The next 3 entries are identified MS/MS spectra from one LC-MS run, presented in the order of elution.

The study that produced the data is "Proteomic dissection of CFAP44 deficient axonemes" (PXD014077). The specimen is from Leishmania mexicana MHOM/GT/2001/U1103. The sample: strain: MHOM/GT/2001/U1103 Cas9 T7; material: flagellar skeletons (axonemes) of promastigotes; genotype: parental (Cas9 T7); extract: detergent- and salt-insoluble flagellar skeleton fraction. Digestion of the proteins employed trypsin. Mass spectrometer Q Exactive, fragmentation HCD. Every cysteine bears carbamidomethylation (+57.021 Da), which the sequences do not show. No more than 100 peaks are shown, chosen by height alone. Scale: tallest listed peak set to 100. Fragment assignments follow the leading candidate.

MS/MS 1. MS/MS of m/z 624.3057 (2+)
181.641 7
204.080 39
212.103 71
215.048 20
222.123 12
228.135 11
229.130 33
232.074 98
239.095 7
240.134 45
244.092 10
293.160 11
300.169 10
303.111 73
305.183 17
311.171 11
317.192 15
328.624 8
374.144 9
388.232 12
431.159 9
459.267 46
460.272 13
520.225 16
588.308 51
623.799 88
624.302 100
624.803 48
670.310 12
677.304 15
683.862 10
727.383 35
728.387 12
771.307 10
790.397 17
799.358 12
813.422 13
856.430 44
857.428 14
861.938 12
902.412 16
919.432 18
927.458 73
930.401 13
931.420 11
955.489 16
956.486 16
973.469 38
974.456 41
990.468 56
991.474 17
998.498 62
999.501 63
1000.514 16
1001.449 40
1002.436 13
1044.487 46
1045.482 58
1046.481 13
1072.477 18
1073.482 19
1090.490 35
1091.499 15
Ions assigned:
317.192 → y3+ +AAR
388.232 → y4+ +A
459.267 → y5+ +A
588.308 → y6+ +E
232.074 → b2+ +AC
303.111 → b3+ +A
374.144 → b4+ +A
930.401 → b9+
1001.449 → b10+ +A
1072.477 → b11+ +A
229.130 → y2-NH3+
300.169 → y3-NH3+
727.383 → y7-NH3+
856.430 → y8-NH3+
927.458 → y9-NH3+
998.498 → y10-NH3+
771.307 → b7-NH3+
204.080 → a2+
902.412 → a9+
1044.487 → a11+
623.799 → p++
460.272 → y5+ isotope
624.302 → p++ isotope
624.803 → p++ 2nd isotope
728.387 → y7-NH3+ isotope
857.428 → y8-NH3+ isotope
999.501 → y10-NH3+ isotope
1045.482 → a11+ isotope
1046.481 → a11+ 2nd isotope
1073.482 → b11+ isotope
Best match: ACAAEREAAAAR at M+1, probability 0.99
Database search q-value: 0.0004; Taxon: Leishmania mexicana; Measured neutral mass: 1246.597 Da (M+1 peak)

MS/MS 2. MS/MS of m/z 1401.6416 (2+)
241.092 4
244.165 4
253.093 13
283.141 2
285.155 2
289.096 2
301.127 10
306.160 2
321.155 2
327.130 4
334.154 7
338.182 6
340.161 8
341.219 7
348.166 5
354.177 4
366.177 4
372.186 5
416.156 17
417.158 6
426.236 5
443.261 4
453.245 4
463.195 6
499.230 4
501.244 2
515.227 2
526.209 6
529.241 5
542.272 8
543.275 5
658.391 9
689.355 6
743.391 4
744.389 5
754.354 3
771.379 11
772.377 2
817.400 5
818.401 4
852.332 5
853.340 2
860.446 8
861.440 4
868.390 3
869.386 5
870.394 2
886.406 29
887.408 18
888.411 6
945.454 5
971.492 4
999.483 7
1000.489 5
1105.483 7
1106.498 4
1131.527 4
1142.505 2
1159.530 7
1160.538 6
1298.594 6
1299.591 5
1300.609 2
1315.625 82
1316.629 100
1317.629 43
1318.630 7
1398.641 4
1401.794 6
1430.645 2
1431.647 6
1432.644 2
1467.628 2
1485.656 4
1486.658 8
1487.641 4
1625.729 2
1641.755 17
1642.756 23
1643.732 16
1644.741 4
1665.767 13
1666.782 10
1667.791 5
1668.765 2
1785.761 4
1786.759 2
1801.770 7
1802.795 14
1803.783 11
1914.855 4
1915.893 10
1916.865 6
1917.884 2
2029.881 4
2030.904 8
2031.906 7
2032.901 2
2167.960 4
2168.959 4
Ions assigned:
338.182 → y2+ +YR
542.272 → y4+ +GF
817.400 → y6+ +QF
945.454 → y7+ +Q
1105.483 → y8+ +C
1315.625 → y10+ +PL
1430.645 → y11+ +D
1641.755 → y13+ +PN
1801.770 → y14+ +C
1914.855 → y15+ +I
2029.881 → y16+ +D
285.155 → b3+ +IGN
372.186 → b4+ +S
771.379 → b7+ +VYH
886.406 → b8+ +D
999.483 → b9+ +I
1159.530 → b10+ +C
1485.656 → b13+ +PND
321.155 → y2-NH3+
1298.594 → y10-NH3+
354.177 → b4-H2O+
453.245 → b5-H2O+
754.354 → b7-NH3+
868.390 → b8-H2O+
869.386 → b8-NH3+
1142.505 → b10-NH3+
1467.628 → b13-H2O+
971.492 → a9+
1131.527 → a10+
327.130 → internal PND
366.177 → internal HDI
416.156 → internal YHD
417.158 → internal CQQ
499.230 → internal PLCQ
515.227 → internal VYHD
526.209 → internal HDIC
529.241 → internal YHDI
543.275 → y4+ isotope
772.377 → b7+ isotope
818.401 → y6+ isotope
870.394 → b8-NH3+ isotope
887.408 → b8+ isotope
888.411 → b8+ 2nd isotope
1000.489 → b9+ isotope
1160.538 → b10+ isotope
1299.591 → y10-NH3+ isotope
1316.629 → y10+ isotope
1317.629 → y10+ 2nd isotope
1318.630 → y10+ 3rd isotope
1431.647 → y11+ isotope
1432.644 → y11+ 2nd isotope
1486.658 → b13+ isotope
1642.756 → y13+ isotope
Best match: IGNSVYHDICPNDPLCQQFGFYR at M+2, probability 0.99
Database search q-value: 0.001; Measured neutral mass: 2801.269 Da (M+2 peak)

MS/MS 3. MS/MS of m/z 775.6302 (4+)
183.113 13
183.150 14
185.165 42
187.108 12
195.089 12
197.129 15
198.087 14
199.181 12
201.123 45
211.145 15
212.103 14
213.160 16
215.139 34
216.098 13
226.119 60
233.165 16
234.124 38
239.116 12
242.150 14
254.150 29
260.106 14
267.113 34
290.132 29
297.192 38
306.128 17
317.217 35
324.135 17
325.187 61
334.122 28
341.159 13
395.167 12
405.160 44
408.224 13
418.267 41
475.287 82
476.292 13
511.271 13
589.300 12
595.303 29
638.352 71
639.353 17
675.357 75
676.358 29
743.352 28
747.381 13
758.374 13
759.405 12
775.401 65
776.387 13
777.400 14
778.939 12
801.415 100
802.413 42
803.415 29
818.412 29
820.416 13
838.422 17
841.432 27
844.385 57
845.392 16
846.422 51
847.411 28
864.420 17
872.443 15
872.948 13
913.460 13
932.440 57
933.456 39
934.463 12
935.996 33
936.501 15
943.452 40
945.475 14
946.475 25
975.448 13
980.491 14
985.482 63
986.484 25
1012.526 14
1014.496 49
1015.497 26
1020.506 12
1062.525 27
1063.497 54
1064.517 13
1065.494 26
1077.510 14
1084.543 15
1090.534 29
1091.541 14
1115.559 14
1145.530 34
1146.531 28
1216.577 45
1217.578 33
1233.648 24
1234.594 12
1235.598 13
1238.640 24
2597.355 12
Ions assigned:
317.217 → y3+ +GLK
418.267 → y4+ +T
475.287 → y5+ +G
638.352 → y6+ +Y
801.415 → y7+ +Y
932.440 → y8+ +M
1063.497 → y9+ +M
341.159 → b3+ +WPG
511.271 → b5+ +AV
846.422 → b8+ +TYA
945.475 → b9+ +V
872.443 → b18++
201.123 → y4-NH3++
1234.594 → y23-H2O++
820.416 → b17-NH3++
198.087 → internal GAS-H2O
216.098 → internal GAS
226.119 → internal PGA
325.187 → internal PGAV
589.300 → internal PGAVTY
476.292 → y5+ isotope
639.353 → y6+ isotope
802.413 → y7+ isotope
803.415 → y7+ 2nd isotope
872.948 → b18++ isotope
946.475 → b9+ isotope
Best match: WPGAVTYAVTTAGRPGASYQMMYYGTGLK at M+2, probability 0.85 or WPGAVTYAVTTAGRPGASYQ[Deamidated]MMYYGTGLK at M+1, probability 0.05
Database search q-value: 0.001; Taxon: Leishmania mexicana; Measured neutral mass: 3098.492 Da (M+2 peak)